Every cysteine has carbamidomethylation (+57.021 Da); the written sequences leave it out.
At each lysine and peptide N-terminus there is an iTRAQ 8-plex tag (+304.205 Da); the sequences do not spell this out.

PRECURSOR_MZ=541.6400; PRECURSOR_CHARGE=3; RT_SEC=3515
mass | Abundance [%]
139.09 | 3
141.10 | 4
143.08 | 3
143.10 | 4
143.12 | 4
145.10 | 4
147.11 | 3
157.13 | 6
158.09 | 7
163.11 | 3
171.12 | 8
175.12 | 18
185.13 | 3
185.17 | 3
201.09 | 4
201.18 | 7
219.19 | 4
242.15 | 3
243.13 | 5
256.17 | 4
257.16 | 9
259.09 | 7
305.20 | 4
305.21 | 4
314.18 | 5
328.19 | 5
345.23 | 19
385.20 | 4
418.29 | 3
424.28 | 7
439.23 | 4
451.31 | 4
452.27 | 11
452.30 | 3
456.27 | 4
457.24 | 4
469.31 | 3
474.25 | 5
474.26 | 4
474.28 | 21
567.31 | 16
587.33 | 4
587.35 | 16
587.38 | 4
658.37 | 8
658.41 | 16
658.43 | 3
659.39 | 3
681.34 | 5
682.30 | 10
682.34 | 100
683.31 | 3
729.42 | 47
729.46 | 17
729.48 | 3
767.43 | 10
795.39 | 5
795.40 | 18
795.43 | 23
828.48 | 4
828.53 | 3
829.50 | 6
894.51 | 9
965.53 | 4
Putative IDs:
1) FDDLVAAIEAVR [almost certain, 99%]
Mods: only the fixed ones | Matched intensity: 56% | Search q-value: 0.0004 | Neutral mass: 1621.898 Da | Order not shown by the fragments: A10-V11
Ion assignments:
682.34 → b(3)
729.42 → y(7)
795.43 → b(4)
345.23 → y(3)
175.12 → y(1)
567.31 → b(2)
587.35 → y(5)
452.27 → b(1)
767.43 → a(4)
257.16 → y(2)-NH3
424.28 → a(1)
158.09 → y(1)-NH3
243.13 → int(IE)
328.19 → y(3)-NH3
201.09 → int(EA)
305.21 → tag ion
965.53 → b(6)
256.17 → int(AAI)
474.26 → y(4)
457.24 → y(4)-NH3
185.13 → int(AI)

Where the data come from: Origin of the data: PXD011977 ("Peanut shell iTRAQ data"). organism=Arachis hypogaea. The sample: run type: fraction series; material: shell; extract: high-pH reversed-phase peptide fraction; itraq channels: mixed treatment conditions. The protein sample was treated with trypsin for digestion. Note that the instrument was TripleTOF 5600.